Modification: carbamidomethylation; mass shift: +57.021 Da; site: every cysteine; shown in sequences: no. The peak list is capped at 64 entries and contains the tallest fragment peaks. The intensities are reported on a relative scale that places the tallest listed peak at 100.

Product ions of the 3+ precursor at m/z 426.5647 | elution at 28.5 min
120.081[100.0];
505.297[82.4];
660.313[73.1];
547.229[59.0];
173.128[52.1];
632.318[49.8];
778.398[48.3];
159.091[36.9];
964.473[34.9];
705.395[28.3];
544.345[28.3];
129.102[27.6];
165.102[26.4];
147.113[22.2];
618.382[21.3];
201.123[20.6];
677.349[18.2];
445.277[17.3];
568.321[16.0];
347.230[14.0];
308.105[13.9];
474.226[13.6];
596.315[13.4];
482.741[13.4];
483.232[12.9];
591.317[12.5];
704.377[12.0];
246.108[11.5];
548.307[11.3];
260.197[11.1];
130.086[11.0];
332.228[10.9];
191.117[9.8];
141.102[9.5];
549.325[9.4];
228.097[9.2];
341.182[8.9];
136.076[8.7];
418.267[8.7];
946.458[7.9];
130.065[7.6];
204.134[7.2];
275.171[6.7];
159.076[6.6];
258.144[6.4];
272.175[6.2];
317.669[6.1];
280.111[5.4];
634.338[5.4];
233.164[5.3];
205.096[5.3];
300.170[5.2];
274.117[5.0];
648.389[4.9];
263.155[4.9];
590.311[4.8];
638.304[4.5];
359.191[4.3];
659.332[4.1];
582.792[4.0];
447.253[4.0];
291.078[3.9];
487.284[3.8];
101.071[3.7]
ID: ISIWTETDKGK
Posterior probability: 99%
Modified residues: none
Share of listed intensity explained: 38%
Bond coverage: 10 of 10
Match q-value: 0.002
Residues the ladder does not order: none
Labelled peaks:
y1-18 129.102
y1-17 130.086
y1 147.113
imm(W) 159.091
a2 173.128
b2 201.123
y2 204.134
y3 332.228
y4 447.253
y8-17(2+) 474.226
y8(2+) 482.741
y5 548.307
y10(2+) 582.792
y6-18 659.332
y6-17 660.313
y6 677.349
y7 778.398
b8 946.458
y8 964.473
Probable second peptide in the scan: M(ox)RENLISASLK/3 at m/z 426.57, with y2 260.197, y3 347.230, y4 418.267, y5 505.297, b4 547.229, y6 618.382

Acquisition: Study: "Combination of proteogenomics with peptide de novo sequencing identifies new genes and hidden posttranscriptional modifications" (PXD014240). Sample: Sordaria macrospora. Experimental condition: strain: R19027 (wild type); genotype: wild type; genome: PRJNA391581; material: mycelium; time: 7 days; medium: BMM liquid medium; method: trypsin digestion, pH 8. The digesting enzyme was trypsin.